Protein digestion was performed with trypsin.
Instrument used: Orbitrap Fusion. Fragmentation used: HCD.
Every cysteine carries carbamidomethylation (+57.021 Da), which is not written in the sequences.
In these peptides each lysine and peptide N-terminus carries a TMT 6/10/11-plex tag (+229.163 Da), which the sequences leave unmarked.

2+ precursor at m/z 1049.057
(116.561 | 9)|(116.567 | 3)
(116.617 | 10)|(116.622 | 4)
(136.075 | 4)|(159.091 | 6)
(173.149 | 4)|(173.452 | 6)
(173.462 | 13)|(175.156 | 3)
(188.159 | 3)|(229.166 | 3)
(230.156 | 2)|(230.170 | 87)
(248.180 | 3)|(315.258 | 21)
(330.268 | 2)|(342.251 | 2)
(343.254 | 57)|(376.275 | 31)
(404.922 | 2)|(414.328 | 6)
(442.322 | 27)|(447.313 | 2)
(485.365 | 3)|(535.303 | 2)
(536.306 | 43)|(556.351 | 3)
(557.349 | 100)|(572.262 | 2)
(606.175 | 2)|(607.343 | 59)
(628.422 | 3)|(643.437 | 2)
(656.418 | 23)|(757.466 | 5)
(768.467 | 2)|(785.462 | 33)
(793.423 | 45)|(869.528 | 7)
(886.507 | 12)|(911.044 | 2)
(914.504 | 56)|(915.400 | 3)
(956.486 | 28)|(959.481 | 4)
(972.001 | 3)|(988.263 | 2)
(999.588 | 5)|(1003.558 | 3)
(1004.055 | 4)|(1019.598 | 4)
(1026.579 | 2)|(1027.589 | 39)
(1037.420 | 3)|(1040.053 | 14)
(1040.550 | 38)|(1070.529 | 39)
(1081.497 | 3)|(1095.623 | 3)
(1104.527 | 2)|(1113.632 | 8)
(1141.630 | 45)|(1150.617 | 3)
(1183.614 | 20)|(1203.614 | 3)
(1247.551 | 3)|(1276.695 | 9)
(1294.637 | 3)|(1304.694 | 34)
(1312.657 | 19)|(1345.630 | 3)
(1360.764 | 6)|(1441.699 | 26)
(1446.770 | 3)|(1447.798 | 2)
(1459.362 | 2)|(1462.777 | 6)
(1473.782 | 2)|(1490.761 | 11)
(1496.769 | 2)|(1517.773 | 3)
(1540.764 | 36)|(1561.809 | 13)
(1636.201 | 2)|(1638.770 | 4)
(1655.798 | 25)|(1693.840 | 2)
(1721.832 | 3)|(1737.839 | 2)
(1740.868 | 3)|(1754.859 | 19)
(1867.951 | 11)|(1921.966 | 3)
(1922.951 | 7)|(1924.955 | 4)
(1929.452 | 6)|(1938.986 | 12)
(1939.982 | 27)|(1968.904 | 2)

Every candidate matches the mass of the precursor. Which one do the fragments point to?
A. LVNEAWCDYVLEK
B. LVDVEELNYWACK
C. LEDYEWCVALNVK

Option B. The b and y ions that match come to 6 for A, 24 for B and 4 for C.

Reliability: almost certain, 99%
Explained peaks:
136.075  imm. Y
159.091  imm. W
230.170  tag ion
315.258  a1
343.254  b1
376.275  y1
414.328  a2
442.322  b2
536.306  y2
557.349  b3
607.343  y3
628.422  a4
656.418  b4
757.466  a5
785.462  b5
793.423  y4
886.507  a6
914.504  b6
956.486  y5
999.588  a7
1027.589  b7
1040.053  p-H2O++
1040.550  p-NH3++
1070.529  y6
1113.632  a8
1141.630  b8
1183.614  y7
1276.695  a9
1294.637  y8-H2O
1304.694  b9
1312.657  y8
1441.699  y9
1462.777  a10
1490.761  b10
1540.764  y10
1561.809  b11
1638.770  y11-NH3
1655.798  y11
1693.840  a12
1721.832  b12
1737.839  y12-NH3
1754.859  y12